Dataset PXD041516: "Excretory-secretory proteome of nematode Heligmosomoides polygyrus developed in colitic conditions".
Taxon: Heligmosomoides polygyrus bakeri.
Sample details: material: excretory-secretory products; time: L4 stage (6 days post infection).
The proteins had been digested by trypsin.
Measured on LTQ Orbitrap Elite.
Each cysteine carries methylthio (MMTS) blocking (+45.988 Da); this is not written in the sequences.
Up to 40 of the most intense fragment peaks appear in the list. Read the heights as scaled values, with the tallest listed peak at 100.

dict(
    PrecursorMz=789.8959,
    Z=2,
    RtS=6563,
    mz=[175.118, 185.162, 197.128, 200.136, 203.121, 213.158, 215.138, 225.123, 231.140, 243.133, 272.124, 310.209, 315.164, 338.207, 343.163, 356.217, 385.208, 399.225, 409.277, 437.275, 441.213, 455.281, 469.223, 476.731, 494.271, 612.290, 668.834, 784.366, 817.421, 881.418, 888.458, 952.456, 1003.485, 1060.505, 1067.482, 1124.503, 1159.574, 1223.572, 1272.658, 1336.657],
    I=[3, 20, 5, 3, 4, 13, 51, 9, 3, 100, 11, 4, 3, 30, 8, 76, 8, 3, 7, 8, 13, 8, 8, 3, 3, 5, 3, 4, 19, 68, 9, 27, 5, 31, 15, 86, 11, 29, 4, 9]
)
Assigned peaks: 175.118 = y1, 469.223 = y3, 784.366 = y6, 881.418 = y7, 441.213 = y7^2, 952.456 = y8, 476.731 = y8^2, 1067.482 = y9, 1124.503 = y10, 1223.572 = y11, 612.290 = y11^2, 1336.657 = y12, 668.834 = y12^2, 243.133 = b2, 356.217 = b3, 817.421 = y7-CH4SO, 888.458 = y8-CH4SO, 1003.485 = y9-CH4SO, 1060.505 = y10-CH4SO, 1159.574 = y11-CH4SO, 1272.658 = y12-CH4SO, 225.123 = b2-H2O, 338.207 = b3-H2O, 437.275 = b4-H2O, 215.138 = a2, 213.158 = int. LV, 272.124 = int. VGD, 343.163 = int. VGDA, 385.208 = int. LVGD
Top candidate: Q[+0.9840]ILVGDAPSLDM[+15.9949]FR
Assignment confidence: high, 99%
Competing matches: n/a
Modifications: deamidation on Q1 and oxidation on M12
Formula: C69H111N17O23S
Calculated monoisotopic mass: 1577.7759 Da
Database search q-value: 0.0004
Precursor neutral mass: 1577.777 Da